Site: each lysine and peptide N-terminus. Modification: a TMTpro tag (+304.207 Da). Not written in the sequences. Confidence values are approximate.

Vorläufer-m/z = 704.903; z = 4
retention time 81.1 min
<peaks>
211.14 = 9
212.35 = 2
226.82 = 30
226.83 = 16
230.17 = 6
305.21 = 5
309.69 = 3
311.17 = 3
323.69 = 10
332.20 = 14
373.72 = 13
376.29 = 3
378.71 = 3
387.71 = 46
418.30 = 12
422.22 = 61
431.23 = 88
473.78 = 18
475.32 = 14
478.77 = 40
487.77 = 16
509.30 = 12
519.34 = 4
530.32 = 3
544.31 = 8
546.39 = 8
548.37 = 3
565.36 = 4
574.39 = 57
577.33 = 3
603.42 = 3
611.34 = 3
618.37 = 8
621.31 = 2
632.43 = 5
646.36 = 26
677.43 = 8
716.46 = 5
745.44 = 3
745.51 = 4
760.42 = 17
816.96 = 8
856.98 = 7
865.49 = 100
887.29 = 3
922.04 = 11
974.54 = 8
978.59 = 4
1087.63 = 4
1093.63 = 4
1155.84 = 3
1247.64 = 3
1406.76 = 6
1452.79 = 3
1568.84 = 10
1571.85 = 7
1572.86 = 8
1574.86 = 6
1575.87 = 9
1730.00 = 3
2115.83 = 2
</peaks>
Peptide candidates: {"FGHQSLIPLLNAQDELREK": 0.50, "FGHQSIIPLLNAQDELREK": 0.50}
Leucine and isoleucine cannot be told apart here.
Fragment ions under the best match:
- 865.49: y12^2
- 431.23: b5^2
- 422.22: b5-18^2
- 387.71: b4^2
- 478.77: b6-18^2
- 646.36: b3
- 760.42: y10^2
- 487.77: b6^2
- 509.30: b2
- 922.04: y13^2
- 323.69: b3^2
- 211.14: internal-IP
- 816.96: y11^2
- 618.37: a3
- 974.54: b6
- 544.31: b7^2
- 856.98: y12-17^2
- 1406.76: y9
- 305.21: intact tag
- 978.59: y5
- 1087.63: b7
- 1093.63: y6
- 1730.00: y12
- 378.71: b4-18^2
- 577.33: y12^3
- 611.34: y7^2

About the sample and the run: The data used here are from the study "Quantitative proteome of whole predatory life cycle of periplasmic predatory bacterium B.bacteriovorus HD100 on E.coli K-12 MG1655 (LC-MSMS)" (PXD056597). In terms of species, the sample is from Bdellovibrio bacteriovorus HD100. Sample conditions: strain: HD100 and K-12 MG1655; material: cell pellet; genotype: wild type; medium: Ca/HEPES buffer. Digested with trypsin. The mass spectrometer was Orbitrap Fusion Lumos.